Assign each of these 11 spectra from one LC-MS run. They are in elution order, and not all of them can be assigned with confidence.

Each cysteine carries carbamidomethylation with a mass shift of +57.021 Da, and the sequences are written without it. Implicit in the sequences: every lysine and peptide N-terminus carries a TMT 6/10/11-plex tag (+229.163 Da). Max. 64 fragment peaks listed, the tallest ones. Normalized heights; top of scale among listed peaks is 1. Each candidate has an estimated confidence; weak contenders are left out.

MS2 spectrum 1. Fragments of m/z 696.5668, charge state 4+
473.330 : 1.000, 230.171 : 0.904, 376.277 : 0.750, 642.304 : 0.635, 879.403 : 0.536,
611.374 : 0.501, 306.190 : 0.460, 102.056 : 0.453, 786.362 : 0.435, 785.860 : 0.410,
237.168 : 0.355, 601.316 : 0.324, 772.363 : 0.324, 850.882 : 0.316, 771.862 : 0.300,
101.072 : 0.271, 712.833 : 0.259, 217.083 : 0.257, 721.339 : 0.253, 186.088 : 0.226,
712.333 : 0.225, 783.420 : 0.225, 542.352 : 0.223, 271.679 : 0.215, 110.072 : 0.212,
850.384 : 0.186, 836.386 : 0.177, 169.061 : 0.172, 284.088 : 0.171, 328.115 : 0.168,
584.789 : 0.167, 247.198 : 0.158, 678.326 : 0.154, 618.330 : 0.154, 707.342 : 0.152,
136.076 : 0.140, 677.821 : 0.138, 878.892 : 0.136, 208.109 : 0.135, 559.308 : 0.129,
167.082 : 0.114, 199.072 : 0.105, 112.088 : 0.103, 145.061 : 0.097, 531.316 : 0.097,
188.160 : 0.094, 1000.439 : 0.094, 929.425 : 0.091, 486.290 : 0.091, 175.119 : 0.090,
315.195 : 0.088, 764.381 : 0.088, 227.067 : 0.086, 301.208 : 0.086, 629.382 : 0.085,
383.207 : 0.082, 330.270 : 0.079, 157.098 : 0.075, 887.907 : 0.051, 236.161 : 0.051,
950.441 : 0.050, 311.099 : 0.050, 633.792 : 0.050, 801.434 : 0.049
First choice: AALGSS[Phospho]S[Phospho]QNVT[Phospho]EY[Phospho]VVRVPK, 0.45
Assigned peaks: 376.277 [y1] | 473.330 [y2] | 237.168 [y2(2+)] | 301.208 [b1] | 542.352 [b4] | 629.382 [b5] | 611.374 [b5-H2O] | 101.072 [imm Q] | 102.056 [imm E] | 112.088 [imm R-NH3] | 136.076 [imm Y] | 230.171 [intact tag]

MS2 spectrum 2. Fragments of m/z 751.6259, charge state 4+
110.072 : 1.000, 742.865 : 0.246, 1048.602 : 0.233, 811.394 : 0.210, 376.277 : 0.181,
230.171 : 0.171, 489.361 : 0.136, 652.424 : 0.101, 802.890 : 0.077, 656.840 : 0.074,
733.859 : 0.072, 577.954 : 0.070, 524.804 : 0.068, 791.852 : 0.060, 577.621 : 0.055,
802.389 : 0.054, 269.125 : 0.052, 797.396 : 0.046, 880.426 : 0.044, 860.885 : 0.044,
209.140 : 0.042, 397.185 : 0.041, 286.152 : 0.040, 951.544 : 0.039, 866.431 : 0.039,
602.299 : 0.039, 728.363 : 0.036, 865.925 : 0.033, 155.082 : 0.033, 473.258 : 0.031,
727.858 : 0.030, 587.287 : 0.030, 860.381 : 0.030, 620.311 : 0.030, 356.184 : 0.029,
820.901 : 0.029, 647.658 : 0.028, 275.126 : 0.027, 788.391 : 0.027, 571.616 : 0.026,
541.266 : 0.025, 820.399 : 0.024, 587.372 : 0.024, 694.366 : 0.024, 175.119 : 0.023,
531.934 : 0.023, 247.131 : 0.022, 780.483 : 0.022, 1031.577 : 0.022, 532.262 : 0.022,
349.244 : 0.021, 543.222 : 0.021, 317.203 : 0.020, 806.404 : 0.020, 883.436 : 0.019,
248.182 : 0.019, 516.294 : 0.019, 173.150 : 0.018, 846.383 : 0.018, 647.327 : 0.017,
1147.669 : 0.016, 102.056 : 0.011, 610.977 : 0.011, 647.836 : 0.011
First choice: SSSEPS[Phospho]RVGVN[Deamidated]GDHHVPGNQYLK, 0.90
Calculated monoisotopic mass: 3002.4653 Da
Bond coverage: 11 of 22
Taxon: Mus musculus
Assigned peaks: 376.277 [y1] | 489.361 [y2] | 652.424 [y3] | 780.483 [y4] | 951.544 [y6] | 1048.602 [y7] | 524.804 [y7(2+)] | 1147.669 [y8] | 317.203 [b1] | 620.311 [b4] | 791.852 [b13(2+)] | 860.381 [b14(2+)] | 1031.577 [y7-NH3] | 516.294 [y7-NH3(2+)] | 473.258 [b3-H2O] | 602.299 [b4-H2O] | 656.840 [b11-H3PO4(2+)] | 742.865 [b13-H3PO4(2+)] | 811.394 [b14-H3PO4(2+)] | 155.082 [internal-PG] | 247.131 [internal-HH-CO] | 269.125 [internal-PGN] | 275.126 [internal-HH] | 397.185 [internal-PGNQ] | 102.056 [imm E] | 110.072 [imm H] | 230.171 [intact tag] | 860.885 [b14(2+) 13C]

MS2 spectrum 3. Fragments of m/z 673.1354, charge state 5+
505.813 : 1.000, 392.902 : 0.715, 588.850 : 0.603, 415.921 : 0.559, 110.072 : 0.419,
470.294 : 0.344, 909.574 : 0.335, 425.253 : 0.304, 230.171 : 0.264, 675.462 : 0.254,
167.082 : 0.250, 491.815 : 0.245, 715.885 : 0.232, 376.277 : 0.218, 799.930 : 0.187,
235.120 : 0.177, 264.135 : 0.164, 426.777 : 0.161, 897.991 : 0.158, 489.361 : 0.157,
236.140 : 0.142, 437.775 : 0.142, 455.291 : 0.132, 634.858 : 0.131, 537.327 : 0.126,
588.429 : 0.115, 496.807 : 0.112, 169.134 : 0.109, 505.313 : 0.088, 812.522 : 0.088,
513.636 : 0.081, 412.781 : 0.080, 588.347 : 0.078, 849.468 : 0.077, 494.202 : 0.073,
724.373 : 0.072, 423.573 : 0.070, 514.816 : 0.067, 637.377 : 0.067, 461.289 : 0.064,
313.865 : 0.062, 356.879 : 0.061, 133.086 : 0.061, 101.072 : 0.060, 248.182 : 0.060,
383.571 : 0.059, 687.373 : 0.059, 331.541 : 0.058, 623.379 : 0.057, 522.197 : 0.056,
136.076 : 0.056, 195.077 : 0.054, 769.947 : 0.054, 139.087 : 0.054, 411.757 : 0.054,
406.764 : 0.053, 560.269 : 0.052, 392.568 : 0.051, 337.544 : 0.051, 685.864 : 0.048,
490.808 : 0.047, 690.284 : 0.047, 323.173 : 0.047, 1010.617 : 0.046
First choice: QKHSAPS[Phospho]PPVS[Phospho]VGS[Phospho]EEHPHSVLK, 0.98
Calculated monoisotopic mass: 3360.6279 Da
Bond coverage: 10 of 22
Taxon: Mus musculus
Assigned peaks: 376.277 [y1] | 489.361 [y2] | 588.429 [y3] | 675.462 [y4] | 812.522 [y5] | 406.764 [y5(2+)] | 909.574 [y6] | 455.291 [y6(2+)] | 588.347 [y8(2+)] | 392.568 [y8(3+)] | 426.777 [b3(2+)] | 470.294 [b4(2+)] | 313.865 [b4(3+)] | 1010.617 [b5] | 505.813 [b5(2+)] | 337.544 [b5(3+)] | 514.816 [y7-H2O(2+)] | 687.373 [y10-H3PO4(2+)] | 715.885 [y11-H3PO4(2+)] | 461.289 [b4-H2O(2+)] | 496.807 [b5-H2O(2+)] | 588.850 [b7-H3PO4(2+)] | 637.377 [b8-H3PO4(2+)] | 235.120 [internal-HP] | 101.072 [imm Q] | 110.072 [imm H] | 230.171 [intact tag]

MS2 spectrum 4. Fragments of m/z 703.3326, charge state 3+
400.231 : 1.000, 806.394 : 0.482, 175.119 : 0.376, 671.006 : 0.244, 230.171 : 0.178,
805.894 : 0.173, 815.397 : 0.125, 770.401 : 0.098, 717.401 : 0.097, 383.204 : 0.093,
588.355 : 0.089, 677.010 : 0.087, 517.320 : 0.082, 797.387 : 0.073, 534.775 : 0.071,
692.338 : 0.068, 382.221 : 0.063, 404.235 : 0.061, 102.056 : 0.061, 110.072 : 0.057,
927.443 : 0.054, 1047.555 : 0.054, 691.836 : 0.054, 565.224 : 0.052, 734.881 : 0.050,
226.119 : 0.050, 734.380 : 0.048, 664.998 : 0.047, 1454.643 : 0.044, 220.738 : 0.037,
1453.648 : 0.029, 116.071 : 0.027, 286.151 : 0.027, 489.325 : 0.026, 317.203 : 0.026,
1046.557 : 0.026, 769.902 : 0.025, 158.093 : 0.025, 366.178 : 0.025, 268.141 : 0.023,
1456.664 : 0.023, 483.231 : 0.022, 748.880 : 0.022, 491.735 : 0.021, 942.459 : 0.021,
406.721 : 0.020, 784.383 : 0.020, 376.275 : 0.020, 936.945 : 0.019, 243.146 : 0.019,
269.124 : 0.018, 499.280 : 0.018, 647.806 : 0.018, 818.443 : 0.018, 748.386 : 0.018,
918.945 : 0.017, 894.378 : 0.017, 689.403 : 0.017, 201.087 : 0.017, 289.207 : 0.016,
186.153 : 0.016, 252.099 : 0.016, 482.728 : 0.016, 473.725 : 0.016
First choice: not identified

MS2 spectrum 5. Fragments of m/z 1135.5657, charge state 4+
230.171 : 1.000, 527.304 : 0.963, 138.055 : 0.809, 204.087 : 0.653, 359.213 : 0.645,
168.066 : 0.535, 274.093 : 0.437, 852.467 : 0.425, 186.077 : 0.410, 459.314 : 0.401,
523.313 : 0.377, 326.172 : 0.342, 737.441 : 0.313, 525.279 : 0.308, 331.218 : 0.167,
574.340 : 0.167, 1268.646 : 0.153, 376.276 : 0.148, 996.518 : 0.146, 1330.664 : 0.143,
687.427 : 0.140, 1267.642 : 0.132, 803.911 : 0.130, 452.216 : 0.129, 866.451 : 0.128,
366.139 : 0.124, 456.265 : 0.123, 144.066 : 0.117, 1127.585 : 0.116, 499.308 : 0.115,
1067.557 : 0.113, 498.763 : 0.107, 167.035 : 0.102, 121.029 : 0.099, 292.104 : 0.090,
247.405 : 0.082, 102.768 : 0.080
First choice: EPAPLN[Deamidated]GS[Phospho]AAELPATKEENQTGPTTTPSDTQDLDM[Oxidation]K, 0.60
Assigned peaks: 376.276 [y1] | 523.313 [y2] | 866.451 [y5] | 359.213 [b1] | 456.265 [b2] | 527.304 [b3] | 737.441 [b5] | 852.467 [b6] | 459.314 [y2-CH4SO] | 574.340 [y3-CH4SO] | 687.427 [y4-CH4SO] | 1330.664 [y10-CH4SO] | 331.218 [a1] | 499.308 [a3] | 326.172 [internal-PLN[Deamidated]] | 230.171 [intact tag]

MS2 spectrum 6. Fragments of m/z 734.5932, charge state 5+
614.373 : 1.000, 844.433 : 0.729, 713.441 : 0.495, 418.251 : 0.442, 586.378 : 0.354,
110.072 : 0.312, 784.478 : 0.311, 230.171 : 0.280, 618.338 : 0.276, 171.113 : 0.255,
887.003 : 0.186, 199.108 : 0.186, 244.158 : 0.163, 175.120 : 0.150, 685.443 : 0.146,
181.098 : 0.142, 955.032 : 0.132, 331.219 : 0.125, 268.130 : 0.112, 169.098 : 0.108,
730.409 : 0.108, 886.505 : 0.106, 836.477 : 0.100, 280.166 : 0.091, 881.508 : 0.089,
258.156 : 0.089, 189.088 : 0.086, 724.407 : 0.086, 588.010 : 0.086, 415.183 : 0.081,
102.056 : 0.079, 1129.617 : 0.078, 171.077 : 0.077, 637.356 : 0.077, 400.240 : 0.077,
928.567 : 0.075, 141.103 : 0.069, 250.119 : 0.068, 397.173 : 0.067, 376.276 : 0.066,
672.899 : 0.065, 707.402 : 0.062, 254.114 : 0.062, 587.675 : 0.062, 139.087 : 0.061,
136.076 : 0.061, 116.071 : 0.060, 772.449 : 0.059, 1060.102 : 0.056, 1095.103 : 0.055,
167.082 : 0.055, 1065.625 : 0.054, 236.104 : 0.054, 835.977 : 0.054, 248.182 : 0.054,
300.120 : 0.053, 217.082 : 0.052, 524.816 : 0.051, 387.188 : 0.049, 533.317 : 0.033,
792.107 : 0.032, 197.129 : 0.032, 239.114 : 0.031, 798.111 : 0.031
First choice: TSPVVAPTSEPSS[Phospho]PLHTQLLKDPEPAFQR picked at isotope +1, 0.50; or TSPVVAPTS[Phospho]EPSSPLHTQLLKDPEPAFQR picked at isotope +1, 0.15; or TSPVVAPT[Phospho]SEPSSPLHTQLLKDPEPAFQR picked at isotope +1, 0.10; or TSPVVAPTSEPS[Phospho]SPLHTQLLKDPEPAFQR picked at isotope +1, 0.10
Taxon: Mus musculus
Assigned peaks for the first candidate: 175.120 [y1] | 618.338 [y5] | 844.433 [y7] | 835.977 [y12(2+)] | 886.505 [y13(2+)] | 955.032 [y14(2+)] | 1060.102 [y16(2+)] | 331.219 [b1] | 418.251 [b2] | 614.373 [b4] | 713.441 [b5] | 784.478 [b6] | 400.240 [b2-H2O] | 586.378 [a4] | 685.443 [a5] | 141.103 [internal-AP-CO] | 169.098 [internal-AP] | 171.077 [internal-TS-H2O] | 171.113 [internal-VA] | 181.098 [internal-PT-H2O] | 189.088 [internal-TS] | 197.129 [internal-PV] | 199.108 [internal-PT] | 217.082 [internal-SE] | 239.114 [internal-HT] | 415.183 [internal-PTSE] | 102.056 [imm E] | 110.072 [imm H] | 230.171 [intact tag] | 836.477 [y12(2+) 13C] | 887.003 [y13(2+) 13C]

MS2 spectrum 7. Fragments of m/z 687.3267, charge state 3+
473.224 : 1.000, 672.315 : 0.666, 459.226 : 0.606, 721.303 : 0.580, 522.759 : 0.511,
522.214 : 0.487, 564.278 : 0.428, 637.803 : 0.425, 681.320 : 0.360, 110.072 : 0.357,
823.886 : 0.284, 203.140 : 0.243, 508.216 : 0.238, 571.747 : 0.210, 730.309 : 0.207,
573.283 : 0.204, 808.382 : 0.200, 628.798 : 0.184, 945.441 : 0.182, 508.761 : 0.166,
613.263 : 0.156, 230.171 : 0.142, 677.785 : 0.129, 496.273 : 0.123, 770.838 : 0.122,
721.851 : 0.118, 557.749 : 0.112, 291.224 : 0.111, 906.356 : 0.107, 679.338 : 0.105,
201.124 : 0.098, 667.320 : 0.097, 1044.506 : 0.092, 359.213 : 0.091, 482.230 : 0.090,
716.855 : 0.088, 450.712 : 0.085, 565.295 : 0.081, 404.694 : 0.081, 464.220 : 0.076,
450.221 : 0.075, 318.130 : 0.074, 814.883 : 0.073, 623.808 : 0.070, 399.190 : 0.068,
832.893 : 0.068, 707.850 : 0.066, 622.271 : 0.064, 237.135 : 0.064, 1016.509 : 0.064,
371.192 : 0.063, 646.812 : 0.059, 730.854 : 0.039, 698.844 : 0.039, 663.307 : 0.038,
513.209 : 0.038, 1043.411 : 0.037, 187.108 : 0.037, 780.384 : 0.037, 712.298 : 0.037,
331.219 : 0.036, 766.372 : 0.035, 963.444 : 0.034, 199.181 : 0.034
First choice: EHS[Phospho]NEHVTESVADLLA, 0.99
Calculated monoisotopic mass: 2058.9462 Da
Bond coverage: 8 of 15
Taxon: Mus musculus
Peptide ends: one end was not made by the enzyme
Assigned peaks: 203.140 [y2] | 359.213 [b1] | 496.273 [b2] | 906.356 [b5] | 1043.411 [b6] | 522.214 [b6(2+)] | 571.747 [b7(2+)] | 622.271 [b8(2+)] | 730.309 [b10(2+)] | 565.295 [b3-H3PO4] | 679.338 [b4-H3PO4] | 808.382 [b5-H3PO4] | 404.694 [b5-H3PO4(2+)] | 945.441 [b6-H3PO4] | 473.224 [b6-H3PO4(2+)] | 513.209 [b6-H2O(2+)] | 1044.506 [b7-H3PO4] | 522.759 [b7-H3PO4(2+)] | 573.283 [b8-H3PO4(2+)] | 613.263 [b8-H2O(2+)] | 637.803 [b9-H3PO4(2+)] | 677.785 [b9-H2O(2+)] | 721.303 [b10-H2O(2+)] | 730.854 [b11-H3PO4(2+)] | 770.838 [b11-H2O(2+)] | 766.372 [b12-H3PO4(2+)] | 823.886 [b13-H3PO4(2+)] | 331.219 [a1] | 681.320 [parent-H2O(3+)] | 187.108 [internal-SV] | 201.124 [internal-VT] | 237.135 [internal-HV] | 318.130 [internal-TES] | 110.072 [imm H] | 230.171 [intact tag]

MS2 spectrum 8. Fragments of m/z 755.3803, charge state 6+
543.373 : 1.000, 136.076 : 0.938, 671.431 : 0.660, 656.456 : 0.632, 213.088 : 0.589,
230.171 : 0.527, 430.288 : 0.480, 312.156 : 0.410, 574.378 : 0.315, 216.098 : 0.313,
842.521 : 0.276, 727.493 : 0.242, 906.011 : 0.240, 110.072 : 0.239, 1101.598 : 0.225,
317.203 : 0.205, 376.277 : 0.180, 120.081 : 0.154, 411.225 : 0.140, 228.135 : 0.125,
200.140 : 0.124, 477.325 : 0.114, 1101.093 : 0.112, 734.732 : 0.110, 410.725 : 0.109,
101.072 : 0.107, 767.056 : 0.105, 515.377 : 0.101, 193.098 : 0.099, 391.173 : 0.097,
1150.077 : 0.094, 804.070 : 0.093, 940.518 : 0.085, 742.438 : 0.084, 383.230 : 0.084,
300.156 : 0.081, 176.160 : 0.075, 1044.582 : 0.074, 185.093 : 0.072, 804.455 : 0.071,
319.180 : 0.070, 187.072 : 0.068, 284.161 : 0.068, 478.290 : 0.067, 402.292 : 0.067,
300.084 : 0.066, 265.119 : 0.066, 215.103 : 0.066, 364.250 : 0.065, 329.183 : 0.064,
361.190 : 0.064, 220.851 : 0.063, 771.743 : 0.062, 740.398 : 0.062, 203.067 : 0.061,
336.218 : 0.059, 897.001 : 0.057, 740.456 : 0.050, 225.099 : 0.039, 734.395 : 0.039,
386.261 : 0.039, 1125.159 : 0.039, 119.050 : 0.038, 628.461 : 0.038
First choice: SLLLADSNGYTNLPDVVQPSHS[Phospho]PTENSKGQS[Phospho]PPTK picked at isotope +1, 0.50; or SLLLADSNGYTNLPDVVQPS[Phospho]HSPTENSKGQS[Phospho]PPTK picked at isotope +1, 0.15; or SLLLADS[Phospho]NGYTNLPDVVQPSHSPTENSKGQS[Phospho]PPTK picked at isotope +1, 0.10; or SLLLADSNGY[Phospho]TNLPDVVQPSHSPTENSKGQS[Phospho]PPTK picked at isotope +1, 0.05
Assigned peaks for the first candidate: 376.277 [y1] | 477.325 [y2] | 574.378 [y3] | 671.431 [y4] | 336.218 [y4(2+)] | 317.203 [b1] | 430.288 [b2] | 543.373 [b3] | 656.456 [b4] | 727.493 [b5] | 842.521 [b6] | 740.456 [y5-H3PO4] | 742.438 [y10-H3PO4(2+)] | 906.011 [y13-H3PO4(2+)] | 1150.077 [y17-H3PO4(2+)] | 402.292 [a2] | 515.377 [a3] | 628.461 [a4] | 185.093 [internal-PS] | 187.072 [internal-AD] | 200.140 [internal-NL-CO] | 203.067 [internal-DS] | 213.088 [internal-PD] | 215.103 [internal-DV] | 216.098 [internal-TN] | 225.099 [internal-SH] | 228.135 [internal-NL] | 265.119 [internal-YT] | 300.156 [internal-LAD] | 312.156 [internal-PDV] | 329.183 [internal-TNL] | 411.225 [internal-PDVV] | 101.072 [imm Q] | 110.072 [imm H] | 136.076 [imm Y] | 230.171 [intact tag]

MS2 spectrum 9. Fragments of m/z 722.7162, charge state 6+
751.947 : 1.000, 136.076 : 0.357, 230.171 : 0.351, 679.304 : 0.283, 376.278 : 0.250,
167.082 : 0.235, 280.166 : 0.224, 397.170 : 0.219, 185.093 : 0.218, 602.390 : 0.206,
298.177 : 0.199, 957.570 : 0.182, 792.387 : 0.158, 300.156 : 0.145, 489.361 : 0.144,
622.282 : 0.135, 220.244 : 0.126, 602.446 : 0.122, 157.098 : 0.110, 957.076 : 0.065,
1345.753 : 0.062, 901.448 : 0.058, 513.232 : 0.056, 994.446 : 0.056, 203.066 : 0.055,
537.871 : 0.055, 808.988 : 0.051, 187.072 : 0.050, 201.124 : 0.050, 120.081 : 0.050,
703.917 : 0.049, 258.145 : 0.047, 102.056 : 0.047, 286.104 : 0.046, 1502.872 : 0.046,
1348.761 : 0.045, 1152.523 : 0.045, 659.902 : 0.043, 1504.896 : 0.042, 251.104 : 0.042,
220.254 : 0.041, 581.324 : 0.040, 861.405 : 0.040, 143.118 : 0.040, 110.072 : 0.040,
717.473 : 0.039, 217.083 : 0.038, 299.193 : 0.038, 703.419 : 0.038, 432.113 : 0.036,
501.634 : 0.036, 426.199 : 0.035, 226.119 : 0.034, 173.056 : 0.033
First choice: S[Phospho]PQGLSDTGYSSDGISGSLGEIPSLIPSDEKDLLK picked at isotope +1, 0.90
Calculated monoisotopic mass: 4329.2125 Da
Bond coverage: 16 of 34
Taxon: Mus musculus
Assigned peaks: 376.278 [y1] | 489.361 [y2] | 602.446 [y3] | 717.473 [y4] | 537.871 [y5(2+)] | 602.390 [y6(2+)] | 659.902 [y7(2+)] | 703.419 [y8(2+)] | 751.947 [y9(2+)] | 501.634 [y9(3+)] | 957.076 [y13(2+)] | 397.170 [b1] | 622.282 [b3] | 679.304 [b4] | 792.387 [b5] | 994.446 [b7] | 1152.523 [b9] | 581.324 [b4-H3PO4] | 861.405 [b6-H2O] | 157.098 [internal-PS-CO] | 167.082 [internal-PS-H2O] | 173.056 [internal-DG] | 185.093 [internal-PS] | 187.072 [internal-GE] | 201.124 [internal-LS] | 203.066 [internal-SD] | 217.083 [internal-DT] | 226.119 [internal-PQ] | 251.104 [internal-YS] | 258.145 [internal-GLS] | 280.166 [internal-IPS-H2O] | 298.177 [internal-IPS] | 300.156 [internal-LGE] | 901.448 [internal-PSDEKD] | 102.056 [imm E] | 136.076 [imm Y] | 230.171 [intact tag] | 703.917 [y8(2+) 13C] | 957.570 [y13(2+) 13C]

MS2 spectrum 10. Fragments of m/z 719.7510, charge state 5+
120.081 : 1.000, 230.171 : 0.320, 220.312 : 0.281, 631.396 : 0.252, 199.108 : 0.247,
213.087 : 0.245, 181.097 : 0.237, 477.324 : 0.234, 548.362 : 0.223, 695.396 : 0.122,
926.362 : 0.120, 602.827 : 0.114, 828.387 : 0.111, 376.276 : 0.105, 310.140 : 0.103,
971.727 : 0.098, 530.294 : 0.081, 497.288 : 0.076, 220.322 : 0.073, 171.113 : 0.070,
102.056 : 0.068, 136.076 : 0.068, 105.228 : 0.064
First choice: WNS[Phospho]NDFIDAFASPTEVEGVPDPTVM[Oxidation]ATK picked at isotope +2, 0.85
Calculated monoisotopic mass: 3591.6886 Da
Bond coverage: 7 of 27
Taxon: Mus musculus
Assigned peaks: 376.276 [y1] | 477.324 [y2] | 548.362 [y3] | 695.396 [y4] | 602.827 [y9(2+)] | 530.294 [b2] | 926.362 [b5] | 631.396 [y4-CH4SO] | 828.387 [b5-H3PO4] | 171.113 [internal-PT-CO] | 181.097 [internal-PT-H2O] | 199.108 [internal-PT] | 213.087 [internal-PD] | 310.140 [internal-PDP] | 102.056 [imm E] | 120.081 [imm F] | 230.171 [intact tag]

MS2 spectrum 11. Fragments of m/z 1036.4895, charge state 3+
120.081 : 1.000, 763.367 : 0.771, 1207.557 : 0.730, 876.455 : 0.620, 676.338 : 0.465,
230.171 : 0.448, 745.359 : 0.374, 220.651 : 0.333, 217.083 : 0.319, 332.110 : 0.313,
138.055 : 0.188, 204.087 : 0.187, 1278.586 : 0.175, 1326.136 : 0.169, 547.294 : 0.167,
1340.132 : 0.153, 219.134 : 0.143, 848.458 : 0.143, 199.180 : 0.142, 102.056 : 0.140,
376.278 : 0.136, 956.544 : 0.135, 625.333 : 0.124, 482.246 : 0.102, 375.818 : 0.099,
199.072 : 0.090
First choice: STEESLSEDAFTESELS[Phospho]PIREELLS, 0.75; or STEESLSEDAFTES[Phospho]ELSPIREELLS, 0.10; or STEESLSEDAFT[Phospho]ESELSPIREELLS, 0.05
Taxon: Mus musculus
Assigned peaks for the first candidate: 219.134 [y2] | 956.544 [y8] | 547.294 [b3] | 676.338 [b4] | 763.367 [b5] | 876.455 [b6] | 1207.557 [b9] | 1278.586 [b10] | 745.359 [b5-H2O] | 848.458 [a6] | 199.072 [internal-ES-H2O] | 217.083 [internal-ES] | 332.110 [internal-SED] | 625.333 [internal-PIREE] | 102.056 [imm E] | 120.081 [imm F] | 230.171 [intact tag]

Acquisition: Organism of origin: Mus musculus. Sample details: method: TMT labelled, phosphopeptide enrichment, LC-MS/MS. The sample was digested using trypsin. Ion dissociation was performed by HCD.